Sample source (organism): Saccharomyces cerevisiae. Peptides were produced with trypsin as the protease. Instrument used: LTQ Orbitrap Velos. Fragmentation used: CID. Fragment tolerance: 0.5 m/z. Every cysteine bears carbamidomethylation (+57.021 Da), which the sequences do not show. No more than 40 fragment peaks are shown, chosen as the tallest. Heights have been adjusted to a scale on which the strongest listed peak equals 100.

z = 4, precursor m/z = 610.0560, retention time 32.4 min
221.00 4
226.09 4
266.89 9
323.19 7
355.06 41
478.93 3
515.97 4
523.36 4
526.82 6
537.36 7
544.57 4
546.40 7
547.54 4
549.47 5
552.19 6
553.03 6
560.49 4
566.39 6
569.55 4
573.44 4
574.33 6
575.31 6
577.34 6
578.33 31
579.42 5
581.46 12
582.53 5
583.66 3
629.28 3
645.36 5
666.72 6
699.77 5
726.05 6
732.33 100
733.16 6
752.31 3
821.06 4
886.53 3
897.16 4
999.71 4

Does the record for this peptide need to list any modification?
No, there is none to report.

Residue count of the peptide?
Its length is 22 residues.

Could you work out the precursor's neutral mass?
A neutral mass of 2436.195 Da follows from (m/z − 1.00728) × 4.

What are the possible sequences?
DKPVIIMHGQDDTINDPKGSEK
Confidence: very strong, 99%

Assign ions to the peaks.
732.33 (y20^3+); 645.36 (y6); 226.09 (b2-H2O); 821.06 (y15^2+); 897.16 (b16^2+); 999.71 (y18^2+); 886.53 (y16^2+); 752.31 (y14^2+)